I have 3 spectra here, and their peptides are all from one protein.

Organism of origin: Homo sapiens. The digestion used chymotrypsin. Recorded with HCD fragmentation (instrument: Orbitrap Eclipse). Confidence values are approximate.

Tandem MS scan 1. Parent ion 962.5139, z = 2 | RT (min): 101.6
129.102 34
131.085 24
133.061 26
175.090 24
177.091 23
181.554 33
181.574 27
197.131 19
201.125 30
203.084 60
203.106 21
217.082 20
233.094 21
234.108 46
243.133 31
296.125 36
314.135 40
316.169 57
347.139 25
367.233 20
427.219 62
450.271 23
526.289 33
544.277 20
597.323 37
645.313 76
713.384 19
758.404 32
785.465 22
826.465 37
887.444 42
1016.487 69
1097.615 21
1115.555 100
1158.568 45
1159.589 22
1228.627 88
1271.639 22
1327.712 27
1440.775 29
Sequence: AVPSELVLVEEIPRNQM 0.99
Explained peaks: internal-PSE-H2O = 296.125 | internal-PSE = 314.135 | internal-PSEL = 427.219 | internal-PSELV = 526.289 | b(6)+ = 597.323 | y(5)+ = 645.313 | y(6)+ = 758.404 | y(7)+ = 887.444 | y(8)+ = 1016.487 | y(9)+ = 1115.555 | y(10)+ = 1228.627 | y(11)+ = 1327.712 | y(12)+ = 1440.775

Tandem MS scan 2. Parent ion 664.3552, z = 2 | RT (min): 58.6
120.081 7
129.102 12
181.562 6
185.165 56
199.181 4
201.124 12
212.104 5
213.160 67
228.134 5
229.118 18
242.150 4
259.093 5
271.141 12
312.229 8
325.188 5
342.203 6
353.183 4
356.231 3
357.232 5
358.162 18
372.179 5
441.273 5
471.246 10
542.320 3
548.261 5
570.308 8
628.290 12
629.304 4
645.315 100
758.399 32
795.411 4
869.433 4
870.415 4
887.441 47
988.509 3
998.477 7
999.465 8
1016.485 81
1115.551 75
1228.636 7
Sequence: VLVEEIPRNQM 0.99
Explained peaks: a(2)+ = 185.165 | internal-VE-CO = 201.124 | b(2)+ = 213.160 | internal-VE = 229.118 | internal-EE = 259.093 | b(3)+ = 312.229 | internal-LVE = 342.203 | internal-VEE = 358.162 | internal-EEI = 372.179 | b(4)+ = 441.273 | internal-LVEE = 471.246 | y(4)+ = 548.261 | y(5)-NH3+ = 628.290 | y(5)+ = 645.315 | y(6)+ = 758.399 | y(7)-H2O+ = 869.433 | y(7)-NH3+ = 870.415 | y(7)+ = 887.441 | y(8)-H2O+ = 998.477 | y(8)-NH3+ = 999.465 | y(8)+ = 1016.485 | y(9)+ = 1115.551 | y(10)+ = 1228.636

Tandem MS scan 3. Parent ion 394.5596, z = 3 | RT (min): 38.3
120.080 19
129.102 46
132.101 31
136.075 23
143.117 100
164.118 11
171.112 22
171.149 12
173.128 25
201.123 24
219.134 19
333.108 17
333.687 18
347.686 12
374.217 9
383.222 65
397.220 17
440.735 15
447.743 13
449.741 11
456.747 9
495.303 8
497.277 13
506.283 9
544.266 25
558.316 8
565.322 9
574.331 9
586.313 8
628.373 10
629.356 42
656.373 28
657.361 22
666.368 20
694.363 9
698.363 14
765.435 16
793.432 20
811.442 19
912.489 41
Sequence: AVVTLREGHSL 0.99
Explained peaks: y(1)+ = 132.101 | a(2)+ = 143.117 | b(2)+ = 171.112 | y(2)-H2O+ = 201.123 | y(2)+ = 219.134 | y(7)-H2O++ = 397.220 | y(8)-H2O++ = 447.743 | y(8)++ = 456.747 | y(9)-H2O++ = 497.277 | y(9)++ = 506.283 | y(6)+ = 698.363 | y(7)-H2O+ = 793.432 | y(7)+ = 811.442 | y(8)+ = 912.489

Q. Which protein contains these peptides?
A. Malonate--CoA ligase ACSF3, mitochondrial (ACSF3, Q4G176).

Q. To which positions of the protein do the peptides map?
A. AVVTLREGHSL (518-528), AVPSELVLVEEIPRNQM (545-561), VLVEEIPRNQM (551-561).

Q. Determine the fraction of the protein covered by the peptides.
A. 28 of its 576 residues (5%).